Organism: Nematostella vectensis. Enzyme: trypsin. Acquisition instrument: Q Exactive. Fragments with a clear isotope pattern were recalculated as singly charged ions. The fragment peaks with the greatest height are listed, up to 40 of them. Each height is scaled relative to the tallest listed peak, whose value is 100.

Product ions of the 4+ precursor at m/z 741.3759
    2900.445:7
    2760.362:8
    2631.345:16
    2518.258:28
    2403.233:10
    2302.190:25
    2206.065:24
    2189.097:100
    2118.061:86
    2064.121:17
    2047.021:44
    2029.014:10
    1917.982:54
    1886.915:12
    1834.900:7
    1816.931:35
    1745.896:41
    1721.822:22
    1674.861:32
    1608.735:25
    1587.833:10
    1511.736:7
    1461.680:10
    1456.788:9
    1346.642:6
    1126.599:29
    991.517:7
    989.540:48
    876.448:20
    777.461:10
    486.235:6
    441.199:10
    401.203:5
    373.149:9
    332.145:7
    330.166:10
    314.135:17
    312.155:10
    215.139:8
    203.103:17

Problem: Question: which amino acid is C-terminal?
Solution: Arginine, symbol R.

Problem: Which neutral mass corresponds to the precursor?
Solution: The m/z less the proton mass (1.00728), all multiplied by 4, is 2961.474 Da.

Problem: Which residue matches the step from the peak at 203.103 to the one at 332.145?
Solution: The spacing comes out at 129.042. That corresponds to glutamate (E), residue mass 129.043.

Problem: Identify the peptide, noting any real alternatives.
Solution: {"TTELDTLAAETAASMTTKHPDYAILAAR": "99%"}

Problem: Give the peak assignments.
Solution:
  777.461 y7
  989.540 y9
  1126.599 y10
  1456.788 y13
  1587.833 y14
  1674.861 y15
  1745.896 y16
  1816.931 y17
  1917.982 y18
  2047.021 y19
  2118.061 y20
  2189.097 y21
  2302.190 y22
  2403.233 y23
  2518.258 y24
  2631.345 y25
  2760.362 y26
  203.103 b2
  332.145 b3
  2029.014 y19-18
  314.135 b3-18
  215.139 int(TL)
  312.155 int(LDT-18)
  330.166 int(LDT)
  401.203 int(DTLA)

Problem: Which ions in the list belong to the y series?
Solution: y7, y9, y10, y13, y14, y15, y16, y17, y18, y19, y20, y21, y22, y23, y24, y25 and y26.